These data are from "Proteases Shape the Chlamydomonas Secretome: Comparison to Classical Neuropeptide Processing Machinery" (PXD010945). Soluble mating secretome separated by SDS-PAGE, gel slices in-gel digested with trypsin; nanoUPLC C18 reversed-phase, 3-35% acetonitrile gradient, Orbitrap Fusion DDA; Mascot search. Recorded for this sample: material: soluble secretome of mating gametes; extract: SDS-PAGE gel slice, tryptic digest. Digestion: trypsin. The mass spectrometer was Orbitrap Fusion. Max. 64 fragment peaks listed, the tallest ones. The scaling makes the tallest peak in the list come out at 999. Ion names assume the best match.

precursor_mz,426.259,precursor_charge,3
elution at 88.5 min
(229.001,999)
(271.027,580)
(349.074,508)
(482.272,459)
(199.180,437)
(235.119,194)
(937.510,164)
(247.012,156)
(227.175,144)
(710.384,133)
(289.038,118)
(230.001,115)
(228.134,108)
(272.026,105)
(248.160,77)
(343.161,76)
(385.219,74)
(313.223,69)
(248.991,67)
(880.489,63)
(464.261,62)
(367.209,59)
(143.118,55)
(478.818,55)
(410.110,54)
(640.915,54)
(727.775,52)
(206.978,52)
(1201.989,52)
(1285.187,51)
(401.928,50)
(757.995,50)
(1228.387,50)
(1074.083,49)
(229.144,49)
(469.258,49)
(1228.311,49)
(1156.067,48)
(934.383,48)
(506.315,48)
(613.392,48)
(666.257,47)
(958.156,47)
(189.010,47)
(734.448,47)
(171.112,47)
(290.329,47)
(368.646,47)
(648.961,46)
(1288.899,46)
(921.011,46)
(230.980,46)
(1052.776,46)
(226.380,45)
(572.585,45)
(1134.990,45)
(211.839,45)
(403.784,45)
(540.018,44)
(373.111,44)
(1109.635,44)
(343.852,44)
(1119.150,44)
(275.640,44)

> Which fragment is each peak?
482.272: y4
199.180: a2
937.510: y9
227.175: b2
710.384: y6
228.134: internal IGG
248.160: y2
343.161: internal GGID
385.219: y3
880.489: y8
464.261: y4-H2O
367.209: y3-H2O
469.258: y9²⁺

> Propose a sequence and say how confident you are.
LIIGGIDIPHTK
Certainty: 99%
Runners-up: none